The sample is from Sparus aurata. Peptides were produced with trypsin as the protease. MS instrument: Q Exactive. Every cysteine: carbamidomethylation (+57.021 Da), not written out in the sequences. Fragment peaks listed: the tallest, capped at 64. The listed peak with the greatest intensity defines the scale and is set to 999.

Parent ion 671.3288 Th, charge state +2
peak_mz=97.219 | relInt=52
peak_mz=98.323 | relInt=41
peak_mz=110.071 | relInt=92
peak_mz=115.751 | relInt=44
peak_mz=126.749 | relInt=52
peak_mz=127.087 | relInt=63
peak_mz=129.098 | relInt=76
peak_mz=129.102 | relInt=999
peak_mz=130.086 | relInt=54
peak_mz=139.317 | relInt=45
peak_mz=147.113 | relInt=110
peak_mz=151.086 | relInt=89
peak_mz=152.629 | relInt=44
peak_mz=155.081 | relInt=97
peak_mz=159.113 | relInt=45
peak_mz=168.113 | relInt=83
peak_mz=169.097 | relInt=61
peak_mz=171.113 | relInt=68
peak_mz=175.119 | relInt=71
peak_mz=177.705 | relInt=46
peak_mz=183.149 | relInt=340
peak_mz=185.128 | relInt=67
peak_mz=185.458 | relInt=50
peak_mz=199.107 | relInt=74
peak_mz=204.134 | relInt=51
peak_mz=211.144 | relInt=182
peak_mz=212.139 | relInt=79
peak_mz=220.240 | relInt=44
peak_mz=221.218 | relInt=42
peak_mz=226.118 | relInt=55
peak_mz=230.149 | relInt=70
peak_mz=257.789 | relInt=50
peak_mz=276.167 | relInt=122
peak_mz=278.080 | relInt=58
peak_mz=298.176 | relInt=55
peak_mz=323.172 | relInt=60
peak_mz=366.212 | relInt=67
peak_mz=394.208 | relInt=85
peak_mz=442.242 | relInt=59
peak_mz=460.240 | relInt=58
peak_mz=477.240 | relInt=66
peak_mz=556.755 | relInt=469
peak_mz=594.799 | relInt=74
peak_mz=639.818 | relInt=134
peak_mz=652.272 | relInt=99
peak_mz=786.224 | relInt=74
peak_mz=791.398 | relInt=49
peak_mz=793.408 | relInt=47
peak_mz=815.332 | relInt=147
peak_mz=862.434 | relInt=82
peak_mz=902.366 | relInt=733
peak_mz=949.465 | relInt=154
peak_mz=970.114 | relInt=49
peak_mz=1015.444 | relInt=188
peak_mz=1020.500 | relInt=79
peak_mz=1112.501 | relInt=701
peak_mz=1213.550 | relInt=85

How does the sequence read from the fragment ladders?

The precursor's neutral mass is 1340.643 Da, given m/z 671.3288 and charge 2+.

The y ions, taken from the C-terminus, build up from water plus a proton (19.018):
y1 175.119: +156.101 = R
y2 276.167: +101.048 = T
y(n) 652.272: +376.105 = an unresolved gap
y(n) 815.332: +163.060 = Y
y(n) 902.366: +87.034 = S
y(n) 1015.444: +113.078 = L/I
y(n) 1112.501: +97.057 = P
y(n) 1213.550: +101.049 = T
Difference between MH+ and the last y ion: 128.10 = K

From these steps alone: KTPLSY<gap 376.105>TR. I and L are not distinguished.

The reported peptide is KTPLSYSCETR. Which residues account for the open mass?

- SC(cam)E: calculated 376.105, observed 376.105
Peptide mass: 1340.639 Da (calculated).

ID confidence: 99%
Fragment ions:
y1: 175.119
b2-H2O: 212.139
b2: 230.149
y2: 276.167
int PLS: 298.176
y9²⁺: 556.755
y5: 652.272
y6: 815.332
y7: 902.366
y8: 1015.444
y9: 1112.501
y10: 1213.550